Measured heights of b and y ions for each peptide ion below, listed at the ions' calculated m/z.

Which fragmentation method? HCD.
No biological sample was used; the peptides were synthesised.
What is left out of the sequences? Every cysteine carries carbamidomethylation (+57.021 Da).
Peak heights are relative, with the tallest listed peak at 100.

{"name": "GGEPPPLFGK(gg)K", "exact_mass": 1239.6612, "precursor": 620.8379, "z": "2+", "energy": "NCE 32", "peak_list": [[115.05, 6, "b2"], [147.11, 4, "y1"], [244.09, 5, "b3"], [341.15, 3, "b4"], [389.25, 2, "y2"], [402.24, 12, "y6++"], [438.20, 2, "b5"], [446.27, 5, "y3"], [450.77, 69, "y7++"], [499.30, 100, "y8++"], [563.82, 2, "y9++"], [593.34, 10, "y4"], [706.42, 5, "y5"], [803.48, 37, "y6"], [900.53, 48, "y7"], [997.58, 23, "y8"]]}

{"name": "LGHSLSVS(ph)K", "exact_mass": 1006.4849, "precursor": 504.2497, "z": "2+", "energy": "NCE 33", "peak_list": [[147.11, 26, "y1"], [171.11, 23, "b2"], [308.17, 100, "b3"], [395.20, 46, "b4"], [508.29, 24, "b5"], [595.32, 30, "b6"], [694.39, 8, "b7"], [700.33, 7, "y6"]]}

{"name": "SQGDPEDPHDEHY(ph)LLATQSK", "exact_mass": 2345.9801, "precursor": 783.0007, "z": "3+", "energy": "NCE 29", "peak_list": [[147.11, 2, "y1"], [216.10, 48, "b2"], [234.14, 6, "y2"], [273.12, 7, "b3"], [362.20, 2, "y3"], [388.15, 22, "b4"], [463.25, 9, "y4"], [534.29, 7, "y5"], [692.81, 2, "y11++"], [729.27, 5, "b7"], [760.46, 3, "y7"], [761.34, 7, "y12++"], [809.87, 84, "y13++"], [867.38, 8, "y14++"], [907.36, 2, "b15++"], [980.43, 100, "y16++"], [1003.49, 2, "y8"], [1037.94, 7, "y17++"], [1057.43, 4, "b18++"], [1066.45, 51, "y18++"], [1140.54, 2, "y9"], [1384.61, 2, "y11"]]}

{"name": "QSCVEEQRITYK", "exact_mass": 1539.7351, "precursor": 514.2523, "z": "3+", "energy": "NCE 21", "peak_list": [[147.11, 2, "y1"], [216.10, 3, "b2"], [340.71, 2, "y5++"], [404.74, 11, "y6++"], [469.26, 22, "y7++"], [533.78, 100, "y8++"], [583.31, 40, "y9++"], [663.33, 19, "y10++"], [697.82, 2, "b11++"], [706.85, 10, "y11++"]]}